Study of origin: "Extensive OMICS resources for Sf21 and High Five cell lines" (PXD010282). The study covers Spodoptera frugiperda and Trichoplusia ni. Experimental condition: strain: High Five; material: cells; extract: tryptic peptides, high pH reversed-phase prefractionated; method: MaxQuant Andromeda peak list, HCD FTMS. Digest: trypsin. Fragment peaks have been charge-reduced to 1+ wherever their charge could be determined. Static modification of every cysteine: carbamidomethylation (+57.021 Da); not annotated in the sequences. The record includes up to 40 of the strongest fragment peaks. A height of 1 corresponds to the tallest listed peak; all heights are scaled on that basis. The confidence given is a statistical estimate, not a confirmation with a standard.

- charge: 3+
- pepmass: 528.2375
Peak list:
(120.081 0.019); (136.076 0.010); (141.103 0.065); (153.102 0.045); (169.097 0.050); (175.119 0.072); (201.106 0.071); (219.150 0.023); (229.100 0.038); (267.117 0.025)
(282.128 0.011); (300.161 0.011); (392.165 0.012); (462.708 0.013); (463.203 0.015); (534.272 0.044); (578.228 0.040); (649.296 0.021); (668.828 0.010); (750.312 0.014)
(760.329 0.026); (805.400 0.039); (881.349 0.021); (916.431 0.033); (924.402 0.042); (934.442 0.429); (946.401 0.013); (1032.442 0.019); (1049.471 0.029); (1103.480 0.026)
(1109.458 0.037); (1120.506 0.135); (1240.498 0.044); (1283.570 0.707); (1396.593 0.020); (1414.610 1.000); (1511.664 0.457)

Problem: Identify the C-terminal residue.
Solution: Arginine, written R.

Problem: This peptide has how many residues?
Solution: 13 amino acid residues.

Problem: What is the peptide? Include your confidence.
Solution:
* APMYADERDLMDR: 99%

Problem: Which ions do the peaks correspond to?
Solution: 1414.61 = y11 | 1283.57 = y10 | 1511.66 = y12 | 934.44 = y7 | 1120.51 = y9 | 175.12 = y1 | 201.11 = int(PM-CO) | 141.10 = a2 | 169.10 = b2 | 534.27 = y4 | 578.23 = int(PMYAD) | 805.40 = y6 | 229.10 = int(PM) | 916.43 = y7-H2O | 1049.47 = y8 | 1103.48 = y9-NH3 | 649.30 = y5 | 1396.59 = y11-H2O | 1032.44 = y8-NH3 | 463.20 = b4 | 392.17 = int(PMY) | 282.13 = b3-H2O | 136.08 = imm Y

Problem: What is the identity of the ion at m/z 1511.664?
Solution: m/z 1511.664 represents y12, namely the last 12 residues (PMYADERDLMDR), charge 1+.

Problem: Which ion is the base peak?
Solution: The identity of the m/z 1414.610 peak is y11: the last 11 residues (MYADERDLMDR), charge 1+.